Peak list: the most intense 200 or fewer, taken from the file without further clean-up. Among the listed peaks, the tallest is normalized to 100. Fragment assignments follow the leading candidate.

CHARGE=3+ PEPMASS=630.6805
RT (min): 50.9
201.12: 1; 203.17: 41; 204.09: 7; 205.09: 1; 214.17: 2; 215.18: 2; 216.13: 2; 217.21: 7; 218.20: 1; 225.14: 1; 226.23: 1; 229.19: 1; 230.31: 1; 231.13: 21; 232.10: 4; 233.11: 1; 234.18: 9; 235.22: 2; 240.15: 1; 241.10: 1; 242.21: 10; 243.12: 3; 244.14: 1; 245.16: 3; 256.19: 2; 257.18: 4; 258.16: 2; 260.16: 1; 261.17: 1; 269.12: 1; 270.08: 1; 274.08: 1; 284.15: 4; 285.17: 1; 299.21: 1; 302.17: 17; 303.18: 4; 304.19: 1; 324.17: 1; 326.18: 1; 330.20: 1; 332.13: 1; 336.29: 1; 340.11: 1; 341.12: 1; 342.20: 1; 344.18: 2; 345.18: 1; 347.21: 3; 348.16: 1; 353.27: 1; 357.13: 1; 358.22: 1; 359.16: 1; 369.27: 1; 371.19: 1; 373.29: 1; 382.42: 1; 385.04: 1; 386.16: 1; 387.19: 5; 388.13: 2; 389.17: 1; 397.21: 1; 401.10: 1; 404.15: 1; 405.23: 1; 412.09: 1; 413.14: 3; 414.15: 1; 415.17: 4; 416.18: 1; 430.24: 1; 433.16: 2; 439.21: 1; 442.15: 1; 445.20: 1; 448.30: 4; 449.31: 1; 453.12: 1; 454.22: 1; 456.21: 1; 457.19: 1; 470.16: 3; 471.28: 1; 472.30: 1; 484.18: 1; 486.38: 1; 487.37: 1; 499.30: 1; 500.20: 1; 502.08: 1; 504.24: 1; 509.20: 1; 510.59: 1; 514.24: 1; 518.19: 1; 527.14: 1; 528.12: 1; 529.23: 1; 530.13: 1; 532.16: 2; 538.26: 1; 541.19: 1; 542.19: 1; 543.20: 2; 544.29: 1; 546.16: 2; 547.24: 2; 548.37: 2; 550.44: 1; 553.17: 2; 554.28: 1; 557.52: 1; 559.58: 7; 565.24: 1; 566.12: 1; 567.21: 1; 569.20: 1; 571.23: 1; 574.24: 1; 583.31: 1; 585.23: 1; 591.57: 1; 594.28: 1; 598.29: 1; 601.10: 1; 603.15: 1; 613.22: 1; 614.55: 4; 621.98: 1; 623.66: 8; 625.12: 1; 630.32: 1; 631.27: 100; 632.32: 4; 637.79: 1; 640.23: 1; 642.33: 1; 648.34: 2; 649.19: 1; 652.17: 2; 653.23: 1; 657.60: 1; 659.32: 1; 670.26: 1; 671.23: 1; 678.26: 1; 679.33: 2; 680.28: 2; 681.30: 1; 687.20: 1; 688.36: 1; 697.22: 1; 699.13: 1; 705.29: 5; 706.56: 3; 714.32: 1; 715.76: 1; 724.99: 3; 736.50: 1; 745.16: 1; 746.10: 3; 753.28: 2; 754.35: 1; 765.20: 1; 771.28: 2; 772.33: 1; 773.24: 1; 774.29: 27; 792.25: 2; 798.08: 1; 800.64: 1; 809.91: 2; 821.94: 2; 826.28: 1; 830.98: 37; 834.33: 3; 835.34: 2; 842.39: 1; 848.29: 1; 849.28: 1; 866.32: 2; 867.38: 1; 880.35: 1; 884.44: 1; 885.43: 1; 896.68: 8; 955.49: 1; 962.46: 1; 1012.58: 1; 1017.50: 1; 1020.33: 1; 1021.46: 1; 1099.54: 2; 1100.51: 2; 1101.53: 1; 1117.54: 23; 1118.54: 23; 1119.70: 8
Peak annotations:
| m/z | ion |
|---|---|
| 234.18 | y2 |
| 347.21 | y3 |
| 448.30 | y4 |
| 648.34 | y6 |
| 705.29 | y7 |
| 834.33 | y8 |
| 1117.54 | y10 |
| 559.58 | y10(2+) |
| 623.66 | y11(2+) |
| 774.29 | y14(2+) |
| 231.13 | b2 |
| 344.18 | b3 |
| 387.19 | b7(2+) |
| 217.21 | y2-NH3 |
| 614.55 | y11-H2O(2+) |
| 203.17 | a2 |
| 449.31 | y4 M+1 |
| 835.34 | y8 M+1 |
Match: VMLGMLKPWEGTVTISK
How sure: near certain
Runners-up: none close
Elemental formula: C86H144N20O23S2
Monoisotopic mass: 1889.0155 Da
Mass error: +2.2 ppm
Matched intensity: 29%
Backbone bonds with an ion: 10 of 16
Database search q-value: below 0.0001
Source protein: High-affinity zinc uptake system ATP-binding protein ZnuC (znuC, O34946)
Taxon: Bacillus subtilis
Measured neutral mass: 1889.020 Da
Order not shown by the fragments: V1-M2, G4-L6, P8-W9, T12-V13, S16-K17

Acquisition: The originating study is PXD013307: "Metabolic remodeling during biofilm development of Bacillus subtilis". The sample originates from Bacillus subtilis subsp. subtilis NCIB 3610 = ATCC 6051 = DSM 10. Experimental condition: strain: NCIB 3610; material: pellicle biofilm cells; time: 28 h. Protein digestion was performed with trypsin. For these spectra the fragmentation method was HCD. Fragment tolerance: 0.5 m/z.